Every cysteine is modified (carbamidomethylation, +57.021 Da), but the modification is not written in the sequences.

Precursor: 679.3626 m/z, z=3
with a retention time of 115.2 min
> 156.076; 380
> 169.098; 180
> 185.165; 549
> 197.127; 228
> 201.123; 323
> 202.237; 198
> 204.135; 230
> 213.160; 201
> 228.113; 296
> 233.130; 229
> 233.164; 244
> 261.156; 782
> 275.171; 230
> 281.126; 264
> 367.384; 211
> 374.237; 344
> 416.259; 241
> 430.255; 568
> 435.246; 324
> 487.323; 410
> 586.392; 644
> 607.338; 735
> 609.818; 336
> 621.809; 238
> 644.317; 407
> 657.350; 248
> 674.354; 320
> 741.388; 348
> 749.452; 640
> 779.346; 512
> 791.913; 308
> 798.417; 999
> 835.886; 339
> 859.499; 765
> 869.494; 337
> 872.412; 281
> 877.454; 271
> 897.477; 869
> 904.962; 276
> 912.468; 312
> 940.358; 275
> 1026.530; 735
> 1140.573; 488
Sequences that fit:
1. VINREEGVENFYVIINK 99%
Theoretical neutral mass: 2035.0738 Da; Error: -3.9 ppm; Backbone bonds with an ion: 11 of 16; From protein: Septum site-determining protein MinD (minD1, O67267); Protein positions: 179-195; Organism: Aquifex aeolicus
Peak assignments: a2 at 185.165 | b2 at 213.160 | y2 at 261.156 | y3 at 374.237 | y4 at 487.323 | y5 at 586.392 | b11^2 at 644.317 | b6 at 741.388 | y6 at 749.452 | b7 at 798.417 | b8 at 897.477 | y15^2 at 912.468 | b9 at 1026.530 | b10 at 1140.573

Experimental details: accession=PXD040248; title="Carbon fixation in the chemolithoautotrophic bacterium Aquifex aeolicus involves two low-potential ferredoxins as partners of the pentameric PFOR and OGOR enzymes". The specimen is from Aquifex aeolicus. Recorded for this sample: strain: VF5; material: cells; medium: SME mineral medium with H2/CO2 and thiosulfate; time: late exponential phase; extract: soluble fraction. Proteolysis: trypsin. The fragmentation method was HCD, and the measurements were made on Q Exactive.